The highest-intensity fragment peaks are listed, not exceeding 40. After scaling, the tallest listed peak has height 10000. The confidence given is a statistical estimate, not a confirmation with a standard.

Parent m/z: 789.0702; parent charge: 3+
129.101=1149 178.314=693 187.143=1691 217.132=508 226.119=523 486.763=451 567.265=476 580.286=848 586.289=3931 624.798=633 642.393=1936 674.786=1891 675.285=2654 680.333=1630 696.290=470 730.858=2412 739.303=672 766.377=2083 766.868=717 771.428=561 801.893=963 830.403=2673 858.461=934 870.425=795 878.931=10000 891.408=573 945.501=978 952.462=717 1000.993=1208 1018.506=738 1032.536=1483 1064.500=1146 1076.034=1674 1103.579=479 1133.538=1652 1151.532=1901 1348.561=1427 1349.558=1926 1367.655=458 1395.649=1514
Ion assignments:
| m/z | ion |
|---|---|
| 187.143 | a2 |
| 642.393 | y6 |
| 771.428 | y7 |
| 858.461 | y8 |
| 945.501 | y9 |
| 1018.506 | y20-H2O^2+ |
| 1032.536 | b10 |
| 1076.034 | y21^2+ |
| 1103.579 | b11 |
Peptide: TIPRPPDSPAAETSSSEPAVLSR, probability 90%
PTMs: none; Chemical formula: C100H165N29O37; Monoisotopic mass: 2364.1921 Da; Matched intensity: 18%; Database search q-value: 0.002; Measured neutral mass: 2364.189 Da; Order not shown by the fragments: T1-I2, P3-A10, E12-S14, P18-R23

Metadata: The study's record names Yarrowia lipolytica and Rhodotorula toruloides. The sample: strain: IFO0880; material: cells; method: label-free data-dependent acquisition, Orbitrap Fusion Lumos. The sample was digested using trypsin. The technique used to fragment the peptides was HCD.